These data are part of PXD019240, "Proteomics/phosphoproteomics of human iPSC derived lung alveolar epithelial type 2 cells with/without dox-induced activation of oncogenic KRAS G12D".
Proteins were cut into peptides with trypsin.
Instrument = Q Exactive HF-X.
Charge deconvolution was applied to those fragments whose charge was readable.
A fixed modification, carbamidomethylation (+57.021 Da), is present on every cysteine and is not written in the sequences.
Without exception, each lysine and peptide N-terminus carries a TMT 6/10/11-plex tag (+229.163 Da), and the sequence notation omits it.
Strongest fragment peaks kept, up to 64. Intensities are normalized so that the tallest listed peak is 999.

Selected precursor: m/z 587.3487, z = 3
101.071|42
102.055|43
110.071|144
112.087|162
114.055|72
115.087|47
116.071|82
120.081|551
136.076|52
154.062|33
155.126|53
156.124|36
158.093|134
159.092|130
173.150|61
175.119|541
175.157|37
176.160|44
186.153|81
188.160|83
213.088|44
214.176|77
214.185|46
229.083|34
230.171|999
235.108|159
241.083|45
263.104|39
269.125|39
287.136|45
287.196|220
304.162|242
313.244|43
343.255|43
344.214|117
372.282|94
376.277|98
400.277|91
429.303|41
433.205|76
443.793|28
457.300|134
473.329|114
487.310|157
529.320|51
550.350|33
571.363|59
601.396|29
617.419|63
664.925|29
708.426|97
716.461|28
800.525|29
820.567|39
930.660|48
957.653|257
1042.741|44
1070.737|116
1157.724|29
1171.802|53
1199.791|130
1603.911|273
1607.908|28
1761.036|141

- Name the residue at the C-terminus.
  That is arginine (R).

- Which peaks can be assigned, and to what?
  175.119 [y1]; 304.162 [y2]; 433.205 [y3]; 287.196 [b1]; 400.277 [b2]; 487.310 [b3]; 957.653 [b5]; 1070.737 [b6]; 158.093 [y1-NH3]; 287.136 [y2-NH3]; 372.282 [a2]; 1042.741 [a6]; 101.071 [imm. Q]; 102.055 [imm. E]; 112.087 [imm. R-NH3]; 230.171 [tag ion]

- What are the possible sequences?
  GISIKLQEEER 99%

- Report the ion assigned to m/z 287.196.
  You are looking at b1 at m/z 287.196, which corresponds to the first residue (G), charge 1+.